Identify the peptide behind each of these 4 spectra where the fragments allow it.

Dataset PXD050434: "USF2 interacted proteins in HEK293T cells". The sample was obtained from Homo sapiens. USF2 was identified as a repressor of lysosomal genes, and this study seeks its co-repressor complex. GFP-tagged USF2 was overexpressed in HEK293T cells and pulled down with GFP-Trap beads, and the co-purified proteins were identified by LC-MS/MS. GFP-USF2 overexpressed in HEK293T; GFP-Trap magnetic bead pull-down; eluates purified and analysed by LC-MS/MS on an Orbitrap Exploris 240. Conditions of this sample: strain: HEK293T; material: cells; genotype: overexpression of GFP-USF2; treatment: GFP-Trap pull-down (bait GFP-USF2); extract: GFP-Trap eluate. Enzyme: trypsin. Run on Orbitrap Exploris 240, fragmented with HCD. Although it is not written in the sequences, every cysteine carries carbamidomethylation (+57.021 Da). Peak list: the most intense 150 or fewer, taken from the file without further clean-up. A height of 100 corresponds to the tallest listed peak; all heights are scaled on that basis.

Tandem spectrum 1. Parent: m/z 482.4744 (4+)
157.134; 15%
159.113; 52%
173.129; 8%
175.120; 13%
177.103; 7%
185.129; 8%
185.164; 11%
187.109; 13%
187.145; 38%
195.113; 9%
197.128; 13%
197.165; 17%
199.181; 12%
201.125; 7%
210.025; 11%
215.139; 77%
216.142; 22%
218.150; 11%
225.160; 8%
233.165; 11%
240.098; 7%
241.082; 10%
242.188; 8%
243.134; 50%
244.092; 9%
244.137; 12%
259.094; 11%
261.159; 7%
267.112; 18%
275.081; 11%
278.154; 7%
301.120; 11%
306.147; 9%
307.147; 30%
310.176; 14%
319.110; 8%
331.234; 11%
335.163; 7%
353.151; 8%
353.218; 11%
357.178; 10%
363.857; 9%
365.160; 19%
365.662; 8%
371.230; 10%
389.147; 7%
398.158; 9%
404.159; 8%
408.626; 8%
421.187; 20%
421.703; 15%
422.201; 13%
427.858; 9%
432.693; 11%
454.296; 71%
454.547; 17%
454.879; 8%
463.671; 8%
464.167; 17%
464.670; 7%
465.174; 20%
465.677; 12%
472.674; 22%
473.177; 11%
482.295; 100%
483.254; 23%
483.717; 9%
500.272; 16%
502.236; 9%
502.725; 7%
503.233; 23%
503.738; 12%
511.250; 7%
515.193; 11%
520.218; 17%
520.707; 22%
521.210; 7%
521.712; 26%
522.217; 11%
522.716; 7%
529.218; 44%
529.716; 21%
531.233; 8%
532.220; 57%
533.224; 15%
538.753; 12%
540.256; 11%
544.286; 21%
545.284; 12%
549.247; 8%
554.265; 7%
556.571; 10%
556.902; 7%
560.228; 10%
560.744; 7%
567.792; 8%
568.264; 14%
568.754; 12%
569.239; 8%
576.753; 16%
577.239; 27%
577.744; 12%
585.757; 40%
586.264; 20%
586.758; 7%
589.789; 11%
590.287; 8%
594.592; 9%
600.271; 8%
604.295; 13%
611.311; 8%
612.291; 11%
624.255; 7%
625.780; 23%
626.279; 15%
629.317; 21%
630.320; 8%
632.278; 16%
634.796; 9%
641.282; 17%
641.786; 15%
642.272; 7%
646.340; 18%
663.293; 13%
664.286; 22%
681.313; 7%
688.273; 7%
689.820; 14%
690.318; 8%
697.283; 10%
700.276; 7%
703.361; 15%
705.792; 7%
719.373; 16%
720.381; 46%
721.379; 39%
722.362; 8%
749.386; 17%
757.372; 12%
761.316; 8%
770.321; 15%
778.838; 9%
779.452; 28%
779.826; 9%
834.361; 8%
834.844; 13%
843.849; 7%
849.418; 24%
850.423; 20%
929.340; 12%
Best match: KLEEEQIILEDQNCK plus a calcium ion in place of two protons (+37.947 Da), site not determined [highly likely, 90%]
Protein match: Myosin-9 (MYH9, P35579)
Residues: 975-989
Interpreted peaks: b2-NH3 = 225.160, b2 = 242.188, y2 = 307.147, b3-H2O = 353.218, b3 = 371.230, y3-NH3 = 404.159, y3 = 421.187, y7-H2O^2 = 463.671, y7-NH3^2 = 464.167, y7-NH3^2 13C = 464.670, y7^2 = 472.674, y7^2 13C = 473.177, b4 = 500.272, y8-H2O^2 = 520.218, y8-NH3^2 = 520.707, y8-NH3^2 13C = 521.210, y8^2 = 529.218, y8^2 13C = 529.716, y4-H2O = 531.233, y4-NH3 = 532.220, y4-NH3 13C = 533.224, y4 = 549.247, y9-H2O^2 = 576.753, y9-NH3^2 = 577.239, y9-NH3^2 13C = 577.744, y9^2 = 585.757, y9^2 13C = 586.264, b5-H2O = 611.311, b5-NH3 = 612.291, b5 = 629.317, b5 13C = 630.320, y10-NH3^2 = 641.282, y10-NH3^2 13C = 641.786, b11-NH3^2 = 681.313, b11^2 = 689.820, b11^2 13C = 690.318, y11-NH3^2 = 705.792, b6 = 757.372, y12-NH3^2 = 770.321, y12^2 = 778.838, y13-H2O^2 = 834.361, y13-NH3^2 = 834.844

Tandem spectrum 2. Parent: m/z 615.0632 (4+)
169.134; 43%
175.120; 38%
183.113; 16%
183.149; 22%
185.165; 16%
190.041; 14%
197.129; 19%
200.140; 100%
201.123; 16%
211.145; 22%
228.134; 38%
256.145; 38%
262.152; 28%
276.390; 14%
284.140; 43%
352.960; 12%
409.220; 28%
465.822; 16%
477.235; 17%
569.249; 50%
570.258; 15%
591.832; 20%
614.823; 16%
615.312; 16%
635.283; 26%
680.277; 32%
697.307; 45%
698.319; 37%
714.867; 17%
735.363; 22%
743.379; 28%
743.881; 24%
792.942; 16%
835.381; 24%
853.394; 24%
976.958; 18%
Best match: LPVPWPTLVTTFSYGVQCFSR as its M+2 isotope [highly likely, 90%]
Elemental formula: C116H171N27O30S
Protein match: Green fluorescent protein (GFP, P42212)
Residues: 53-73
Order taken from the database: L1-P2, V3-Y14, G15-V16
Interpreted peaks: y1 = 175.120, a2 = 183.149, b2 = 211.145, y2 = 262.152, y3 = 409.220, y4 = 569.249, y4 13C = 570.258, y5-NH3 = 680.277, y5 = 697.307, y7-H2O = 835.381, y7 = 853.394

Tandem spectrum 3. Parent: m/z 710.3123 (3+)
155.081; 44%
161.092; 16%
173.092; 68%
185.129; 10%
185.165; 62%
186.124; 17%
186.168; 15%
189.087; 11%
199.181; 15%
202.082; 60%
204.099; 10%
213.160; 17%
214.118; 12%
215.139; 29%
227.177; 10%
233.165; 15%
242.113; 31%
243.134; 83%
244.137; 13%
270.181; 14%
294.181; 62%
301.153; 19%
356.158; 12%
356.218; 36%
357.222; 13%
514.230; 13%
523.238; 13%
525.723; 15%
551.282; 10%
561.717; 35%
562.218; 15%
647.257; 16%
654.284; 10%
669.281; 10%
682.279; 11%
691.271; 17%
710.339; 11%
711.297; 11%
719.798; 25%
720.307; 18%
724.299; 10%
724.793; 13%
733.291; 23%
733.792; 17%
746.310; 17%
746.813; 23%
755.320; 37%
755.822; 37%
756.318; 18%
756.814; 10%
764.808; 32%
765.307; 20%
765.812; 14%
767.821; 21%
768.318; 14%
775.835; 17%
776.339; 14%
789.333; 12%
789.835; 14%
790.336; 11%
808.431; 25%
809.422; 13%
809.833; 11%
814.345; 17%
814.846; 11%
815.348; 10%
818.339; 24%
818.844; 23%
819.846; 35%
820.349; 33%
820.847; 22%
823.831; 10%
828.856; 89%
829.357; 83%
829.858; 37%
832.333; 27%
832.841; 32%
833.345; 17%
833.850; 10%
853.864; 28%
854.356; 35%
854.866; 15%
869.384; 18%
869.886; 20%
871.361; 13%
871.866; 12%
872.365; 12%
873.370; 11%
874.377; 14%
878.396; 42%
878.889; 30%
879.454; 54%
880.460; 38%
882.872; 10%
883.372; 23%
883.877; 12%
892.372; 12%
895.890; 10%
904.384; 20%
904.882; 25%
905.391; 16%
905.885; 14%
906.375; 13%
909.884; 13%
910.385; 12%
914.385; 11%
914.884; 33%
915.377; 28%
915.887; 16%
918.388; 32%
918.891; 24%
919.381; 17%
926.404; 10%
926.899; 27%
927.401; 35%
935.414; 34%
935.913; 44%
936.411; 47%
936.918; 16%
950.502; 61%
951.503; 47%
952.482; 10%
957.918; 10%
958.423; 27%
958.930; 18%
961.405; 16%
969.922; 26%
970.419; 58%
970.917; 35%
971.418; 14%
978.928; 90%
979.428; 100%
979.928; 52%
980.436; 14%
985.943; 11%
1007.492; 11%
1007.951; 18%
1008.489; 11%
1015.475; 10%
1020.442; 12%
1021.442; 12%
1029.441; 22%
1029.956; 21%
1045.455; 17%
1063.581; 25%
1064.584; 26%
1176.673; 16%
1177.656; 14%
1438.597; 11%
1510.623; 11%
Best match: no peptide assigned

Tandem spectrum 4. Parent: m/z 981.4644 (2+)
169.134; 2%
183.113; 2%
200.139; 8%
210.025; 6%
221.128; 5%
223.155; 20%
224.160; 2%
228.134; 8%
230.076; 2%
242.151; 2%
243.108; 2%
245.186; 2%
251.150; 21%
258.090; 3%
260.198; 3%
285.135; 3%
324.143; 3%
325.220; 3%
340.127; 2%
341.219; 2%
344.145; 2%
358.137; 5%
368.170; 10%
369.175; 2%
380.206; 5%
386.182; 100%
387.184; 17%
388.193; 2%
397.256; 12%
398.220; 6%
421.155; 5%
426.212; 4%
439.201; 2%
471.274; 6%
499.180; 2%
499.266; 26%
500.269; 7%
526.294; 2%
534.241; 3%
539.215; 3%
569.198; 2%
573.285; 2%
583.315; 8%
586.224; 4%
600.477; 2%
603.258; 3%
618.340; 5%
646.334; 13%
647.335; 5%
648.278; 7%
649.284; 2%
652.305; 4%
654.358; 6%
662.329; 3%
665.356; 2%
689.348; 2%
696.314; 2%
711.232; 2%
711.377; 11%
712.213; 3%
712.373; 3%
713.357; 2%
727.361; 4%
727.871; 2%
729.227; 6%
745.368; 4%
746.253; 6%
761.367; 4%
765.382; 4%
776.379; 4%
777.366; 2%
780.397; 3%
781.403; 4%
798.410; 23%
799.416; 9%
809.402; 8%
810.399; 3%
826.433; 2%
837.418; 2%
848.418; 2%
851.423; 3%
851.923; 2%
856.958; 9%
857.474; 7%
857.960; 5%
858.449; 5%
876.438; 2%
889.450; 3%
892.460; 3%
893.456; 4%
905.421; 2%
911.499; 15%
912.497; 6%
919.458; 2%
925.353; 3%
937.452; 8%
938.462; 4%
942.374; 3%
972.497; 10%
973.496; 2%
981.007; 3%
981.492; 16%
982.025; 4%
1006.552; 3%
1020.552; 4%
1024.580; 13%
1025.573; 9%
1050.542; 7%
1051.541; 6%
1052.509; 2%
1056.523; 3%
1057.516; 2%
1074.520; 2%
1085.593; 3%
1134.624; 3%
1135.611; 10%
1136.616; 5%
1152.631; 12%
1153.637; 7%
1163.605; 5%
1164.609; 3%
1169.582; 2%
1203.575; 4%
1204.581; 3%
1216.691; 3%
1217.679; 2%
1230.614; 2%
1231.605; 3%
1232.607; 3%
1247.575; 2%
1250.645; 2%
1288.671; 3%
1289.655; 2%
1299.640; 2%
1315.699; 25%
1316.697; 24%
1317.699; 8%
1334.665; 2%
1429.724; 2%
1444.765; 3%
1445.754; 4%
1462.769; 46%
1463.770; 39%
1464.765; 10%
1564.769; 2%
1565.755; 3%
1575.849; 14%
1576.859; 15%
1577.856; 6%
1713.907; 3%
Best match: NDQNNCPVKPCYLNIL [more likely than not, 75%] / something unlisted [less likely, 25%]
Interpreted peaks: b2 = 230.076, y2 = 245.186, b3-H2O = 340.127, y3-H2O = 341.219, b3 = 358.137, b5-NH3 = 569.198, b5 = 586.224, y5-NH3 = 618.340, b6-NH3 = 729.227, b6 = 746.253, y7 = 892.460, b8-NH3 = 925.353, b8 = 942.374, y8 = 1020.552, y10 = 1216.691